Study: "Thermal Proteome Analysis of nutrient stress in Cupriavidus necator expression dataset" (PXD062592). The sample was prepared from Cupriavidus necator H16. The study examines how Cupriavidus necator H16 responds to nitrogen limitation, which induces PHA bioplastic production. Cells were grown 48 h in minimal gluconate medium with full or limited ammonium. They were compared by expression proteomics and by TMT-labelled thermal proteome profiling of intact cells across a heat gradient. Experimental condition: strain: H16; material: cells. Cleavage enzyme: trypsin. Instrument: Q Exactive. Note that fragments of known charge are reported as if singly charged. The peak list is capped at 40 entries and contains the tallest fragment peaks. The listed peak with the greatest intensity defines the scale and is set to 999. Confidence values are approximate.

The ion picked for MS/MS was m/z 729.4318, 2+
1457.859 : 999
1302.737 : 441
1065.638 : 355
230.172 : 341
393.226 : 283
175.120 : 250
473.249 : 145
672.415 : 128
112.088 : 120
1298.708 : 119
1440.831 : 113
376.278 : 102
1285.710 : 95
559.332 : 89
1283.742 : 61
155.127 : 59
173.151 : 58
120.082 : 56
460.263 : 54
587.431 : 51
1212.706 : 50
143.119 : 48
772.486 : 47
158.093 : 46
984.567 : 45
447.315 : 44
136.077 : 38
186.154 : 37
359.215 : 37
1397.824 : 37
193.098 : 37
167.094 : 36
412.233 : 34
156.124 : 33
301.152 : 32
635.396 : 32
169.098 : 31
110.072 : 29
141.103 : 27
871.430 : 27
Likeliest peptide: (+229.16)-K(+229.16)VTYDFAR
Match confidence: 95%
Mods: a TMT 6/10/11-plex tag on the N-terminus and a TMT 6/10/11-plex tag on K1 | Precursor error: +3.2 ppm | Explained intensity: 57% | Backbone bonds with an ion: 4 of 7 | Order not shown by the fragments: V2-D5
Annotation:
1457.859 : 999 "parent"
1302.737 : 441 "?"
1065.638 : 355 "b5"
230.172 : 341 "whole tag"
393.226 : 283 "y3"
175.120 : 250 "y1"
473.249 : 145 "?"
672.415 : 128 "?"
112.088 : 120 "R-NH3 immonium"
1298.708 : 119 "?"
1440.831 : 113 "?"
376.278 : 102 "?"
1285.710 : 95 "?"
559.332 : 89 "?"
1283.742 : 61 "b7"
155.127 : 59 "?"
173.151 : 58 "?"
120.082 : 56 "F immonium"
460.263 : 54 "?"
587.431 : 51 "b1"
1212.706 : 50 "b6"
143.119 : 48 "?"
772.486 : 47 "?"
158.093 : 46 "y1-NH3"
984.567 : 45 "?"
447.315 : 44 "?"
136.077 : 38 "Y immonium"
186.154 : 37 "?"
359.215 : 37 "?"
1397.824 : 37 "?"
193.098 : 37 "?"
167.094 : 36 "?"
412.233 : 34 "?"
156.124 : 33 "?"
301.152 : 32 "?"
635.396 : 32 "?"
169.098 : 31 "?"
110.072 : 29 "?"
141.103 : 27 "?"
871.430 : 27 "y7"